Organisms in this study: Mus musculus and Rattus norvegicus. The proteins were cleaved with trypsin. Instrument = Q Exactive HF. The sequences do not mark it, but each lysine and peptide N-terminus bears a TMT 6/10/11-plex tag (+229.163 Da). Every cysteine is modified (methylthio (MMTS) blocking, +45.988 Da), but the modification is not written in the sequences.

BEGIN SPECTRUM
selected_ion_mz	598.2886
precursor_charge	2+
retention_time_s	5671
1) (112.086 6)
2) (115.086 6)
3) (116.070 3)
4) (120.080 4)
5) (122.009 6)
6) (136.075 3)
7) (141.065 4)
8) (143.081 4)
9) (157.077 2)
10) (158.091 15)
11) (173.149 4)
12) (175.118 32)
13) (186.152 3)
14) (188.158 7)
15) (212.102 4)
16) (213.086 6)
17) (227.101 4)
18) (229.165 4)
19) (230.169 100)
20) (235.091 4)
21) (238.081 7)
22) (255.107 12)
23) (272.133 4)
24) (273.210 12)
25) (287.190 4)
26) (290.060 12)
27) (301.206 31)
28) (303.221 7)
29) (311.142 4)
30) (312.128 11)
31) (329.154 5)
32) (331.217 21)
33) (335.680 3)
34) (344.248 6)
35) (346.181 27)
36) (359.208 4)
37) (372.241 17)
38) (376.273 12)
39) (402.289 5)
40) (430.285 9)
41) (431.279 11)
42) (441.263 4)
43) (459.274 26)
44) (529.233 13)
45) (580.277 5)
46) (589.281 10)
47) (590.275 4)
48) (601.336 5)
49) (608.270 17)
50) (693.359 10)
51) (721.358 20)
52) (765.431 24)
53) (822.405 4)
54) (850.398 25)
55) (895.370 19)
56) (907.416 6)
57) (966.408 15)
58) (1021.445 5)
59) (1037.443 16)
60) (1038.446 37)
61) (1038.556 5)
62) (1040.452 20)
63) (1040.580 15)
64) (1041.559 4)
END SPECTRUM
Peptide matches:
  AASCLEGNR, near certain
Modified residues: only the fixed ones | Elemental formula: C44[13C]4H83N14[15N]O16S2 | Mass error: -5.2 ppm | Matched intensity: 55% | Bonds covered: 8 of 8 | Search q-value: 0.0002 | Observed mass: 1194.563 Da
Fragment matches: intact tag at 230.17 | y1 at 175.12 | b1 at 301.21 | y3 at 346.18 | b3 at 459.27 | b6 at 850.40 | b5 at 721.36 | y8 at 895.37 | b2 at 372.24 | b4 at 608.27 | y1-17 at 158.09 | a1 at 273.21 | a3 at 431.28 | a5 at 693.36 | prec-18^2 at 589.28 | immonium R-17 at 112.09 | a2 at 344.25 | b7 at 907.42 | y3-17 at 329.15 | a4 at 580.28 | a6 at 822.41 | b3-18 at 441.26 | y2-17 at 272.13